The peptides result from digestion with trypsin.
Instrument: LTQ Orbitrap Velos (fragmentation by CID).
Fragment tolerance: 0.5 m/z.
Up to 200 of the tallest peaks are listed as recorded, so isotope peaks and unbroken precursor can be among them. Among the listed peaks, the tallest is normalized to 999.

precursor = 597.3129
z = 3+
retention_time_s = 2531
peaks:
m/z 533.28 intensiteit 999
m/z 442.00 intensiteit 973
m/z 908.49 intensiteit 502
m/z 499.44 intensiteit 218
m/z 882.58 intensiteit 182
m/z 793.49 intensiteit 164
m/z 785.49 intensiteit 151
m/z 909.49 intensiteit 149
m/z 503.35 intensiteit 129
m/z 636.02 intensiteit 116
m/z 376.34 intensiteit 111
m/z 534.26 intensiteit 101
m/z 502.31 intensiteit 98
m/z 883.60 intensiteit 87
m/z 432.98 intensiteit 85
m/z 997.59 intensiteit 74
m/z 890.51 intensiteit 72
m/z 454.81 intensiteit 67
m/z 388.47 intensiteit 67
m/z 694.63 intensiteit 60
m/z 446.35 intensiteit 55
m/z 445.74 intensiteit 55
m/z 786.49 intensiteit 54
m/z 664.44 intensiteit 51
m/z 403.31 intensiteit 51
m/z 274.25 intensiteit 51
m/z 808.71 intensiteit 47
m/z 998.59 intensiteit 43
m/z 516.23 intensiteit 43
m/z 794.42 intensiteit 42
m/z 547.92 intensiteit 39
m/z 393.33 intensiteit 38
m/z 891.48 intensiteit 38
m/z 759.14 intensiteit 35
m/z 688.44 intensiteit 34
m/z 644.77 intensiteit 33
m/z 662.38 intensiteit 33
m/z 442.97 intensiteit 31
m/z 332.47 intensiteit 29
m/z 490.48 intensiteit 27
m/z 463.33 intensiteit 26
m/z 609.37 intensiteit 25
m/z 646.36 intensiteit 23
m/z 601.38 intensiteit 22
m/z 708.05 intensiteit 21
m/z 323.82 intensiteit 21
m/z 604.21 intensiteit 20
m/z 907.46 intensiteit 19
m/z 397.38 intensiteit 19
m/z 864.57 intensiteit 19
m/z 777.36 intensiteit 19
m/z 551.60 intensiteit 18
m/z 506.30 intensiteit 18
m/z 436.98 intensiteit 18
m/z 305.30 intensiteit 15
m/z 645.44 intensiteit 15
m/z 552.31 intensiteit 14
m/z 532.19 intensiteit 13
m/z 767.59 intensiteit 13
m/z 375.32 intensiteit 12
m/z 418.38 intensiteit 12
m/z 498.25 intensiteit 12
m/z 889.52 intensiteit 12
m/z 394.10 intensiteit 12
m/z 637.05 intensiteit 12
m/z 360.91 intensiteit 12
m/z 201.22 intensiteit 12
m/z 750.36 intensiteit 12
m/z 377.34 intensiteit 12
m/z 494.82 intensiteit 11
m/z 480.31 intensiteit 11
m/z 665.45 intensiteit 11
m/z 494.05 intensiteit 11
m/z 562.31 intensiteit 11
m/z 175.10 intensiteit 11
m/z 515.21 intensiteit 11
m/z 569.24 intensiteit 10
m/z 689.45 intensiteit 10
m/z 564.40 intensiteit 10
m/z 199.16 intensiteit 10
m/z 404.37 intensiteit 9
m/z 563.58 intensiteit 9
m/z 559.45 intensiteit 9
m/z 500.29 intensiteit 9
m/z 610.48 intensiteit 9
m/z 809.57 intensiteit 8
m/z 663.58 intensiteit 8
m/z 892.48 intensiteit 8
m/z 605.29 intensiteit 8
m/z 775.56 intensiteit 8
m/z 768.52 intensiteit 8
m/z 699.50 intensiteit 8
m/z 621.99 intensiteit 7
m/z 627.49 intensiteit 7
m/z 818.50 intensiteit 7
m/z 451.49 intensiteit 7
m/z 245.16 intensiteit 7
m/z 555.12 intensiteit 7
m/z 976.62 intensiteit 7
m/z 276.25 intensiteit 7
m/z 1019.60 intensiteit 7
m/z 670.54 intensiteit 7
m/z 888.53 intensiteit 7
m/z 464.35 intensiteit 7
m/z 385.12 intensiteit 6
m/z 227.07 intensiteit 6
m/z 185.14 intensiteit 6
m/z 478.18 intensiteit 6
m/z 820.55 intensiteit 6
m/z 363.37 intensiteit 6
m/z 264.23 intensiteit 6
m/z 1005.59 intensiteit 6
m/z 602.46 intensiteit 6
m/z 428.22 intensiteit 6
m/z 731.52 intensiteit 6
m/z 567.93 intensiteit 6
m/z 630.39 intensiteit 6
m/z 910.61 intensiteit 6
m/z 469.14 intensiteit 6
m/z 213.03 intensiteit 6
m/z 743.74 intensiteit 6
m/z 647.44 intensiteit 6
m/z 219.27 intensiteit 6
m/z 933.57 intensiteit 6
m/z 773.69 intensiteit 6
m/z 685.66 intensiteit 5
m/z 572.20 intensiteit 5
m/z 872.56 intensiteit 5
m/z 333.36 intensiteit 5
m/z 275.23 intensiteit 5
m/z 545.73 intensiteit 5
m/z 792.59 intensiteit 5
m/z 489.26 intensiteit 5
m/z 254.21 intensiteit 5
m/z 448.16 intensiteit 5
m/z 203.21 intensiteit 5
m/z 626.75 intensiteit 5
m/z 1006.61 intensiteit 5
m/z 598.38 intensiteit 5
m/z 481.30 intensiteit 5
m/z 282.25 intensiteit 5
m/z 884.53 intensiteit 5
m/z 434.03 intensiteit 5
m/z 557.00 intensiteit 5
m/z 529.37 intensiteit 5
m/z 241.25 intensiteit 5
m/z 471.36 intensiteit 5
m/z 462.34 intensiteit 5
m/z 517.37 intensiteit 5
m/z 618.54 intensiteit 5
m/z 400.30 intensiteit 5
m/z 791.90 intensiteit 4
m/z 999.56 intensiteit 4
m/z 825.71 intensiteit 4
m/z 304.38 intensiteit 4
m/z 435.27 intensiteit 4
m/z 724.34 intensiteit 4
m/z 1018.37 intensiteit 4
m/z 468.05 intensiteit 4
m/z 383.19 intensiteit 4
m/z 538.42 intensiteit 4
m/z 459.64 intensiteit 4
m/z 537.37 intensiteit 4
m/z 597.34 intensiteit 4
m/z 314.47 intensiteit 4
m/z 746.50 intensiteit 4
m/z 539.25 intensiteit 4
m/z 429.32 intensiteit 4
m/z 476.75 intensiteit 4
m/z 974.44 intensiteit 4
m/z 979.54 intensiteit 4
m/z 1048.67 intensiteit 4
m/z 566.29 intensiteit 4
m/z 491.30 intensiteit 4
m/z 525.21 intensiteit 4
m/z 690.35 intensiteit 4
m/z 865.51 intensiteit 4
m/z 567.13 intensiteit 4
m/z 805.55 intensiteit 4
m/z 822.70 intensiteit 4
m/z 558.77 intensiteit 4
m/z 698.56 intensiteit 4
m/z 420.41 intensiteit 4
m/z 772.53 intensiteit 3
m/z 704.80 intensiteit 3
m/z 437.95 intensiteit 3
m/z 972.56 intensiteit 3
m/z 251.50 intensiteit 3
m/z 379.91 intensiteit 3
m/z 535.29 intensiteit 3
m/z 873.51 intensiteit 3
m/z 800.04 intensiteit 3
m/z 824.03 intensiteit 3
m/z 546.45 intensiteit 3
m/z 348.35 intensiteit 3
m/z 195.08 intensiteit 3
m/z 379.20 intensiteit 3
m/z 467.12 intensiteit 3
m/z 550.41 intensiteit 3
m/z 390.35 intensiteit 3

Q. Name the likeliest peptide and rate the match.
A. (+304.21)-ASNSEDPPSVVEVR (secure)

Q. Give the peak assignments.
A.
274.25 → y2
376.34 → b1
377.34 → b1+i
393.33 → y7²⁺
403.31 → y3
404.37 → y3+i
432.98 → y8-H2O²⁺
442.00 → y8²⁺
463.33 → b2
464.35 → b2+i
499.44 → y9²⁺
502.31 → y4
503.35 → b7²⁺
601.38 → y5
602.46 → y5+i
636.02 → b10-H2O²⁺
646.36 → b4-H2O
647.44 → b4-H2O+i
688.44 → y6
689.45 → y6+i
694.63 → b11²⁺
708.05 → y13²⁺
759.14 → b12²⁺
785.49 → y7
786.49 → y7+i
793.49 → b5
794.42 → b5+i
808.71 → b13²⁺
882.58 → y8
883.60 → y8+i
890.51 → b6-H2O
908.49 → b6
909.49 → b6+i
997.59 → y9
998.59 → y9+i

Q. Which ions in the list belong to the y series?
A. y2, y3, y4, y5, y6, y7, y8, y9 and y13.